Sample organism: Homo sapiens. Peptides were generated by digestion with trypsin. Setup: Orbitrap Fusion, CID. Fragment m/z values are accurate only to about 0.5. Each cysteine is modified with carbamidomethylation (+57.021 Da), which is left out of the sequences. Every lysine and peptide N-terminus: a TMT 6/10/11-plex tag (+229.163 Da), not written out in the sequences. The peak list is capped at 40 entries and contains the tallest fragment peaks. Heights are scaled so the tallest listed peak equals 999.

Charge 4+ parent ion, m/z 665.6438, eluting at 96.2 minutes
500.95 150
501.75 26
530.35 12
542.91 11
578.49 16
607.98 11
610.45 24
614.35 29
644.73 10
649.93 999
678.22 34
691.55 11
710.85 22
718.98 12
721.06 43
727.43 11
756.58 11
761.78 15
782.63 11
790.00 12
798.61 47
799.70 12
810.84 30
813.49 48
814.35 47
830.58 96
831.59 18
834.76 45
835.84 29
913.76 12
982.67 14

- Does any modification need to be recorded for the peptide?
  Yes, the peptide is modified: oxidation on M1.

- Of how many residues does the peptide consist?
  It has 16 residues.

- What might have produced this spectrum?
  M(ox)EGDLKAPEVDIKGPK
Confidence: confident

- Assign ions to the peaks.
  500.95,y5^2+
610.45,b7^2+
649.93,b8-H2O^2+
678.22,b4
721.06,y9^2+
830.58,b11^2+

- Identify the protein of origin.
  Neuroblast differentiation-associated protein AHNAK (AHNAK, Q09666), residues 4026 to 4041.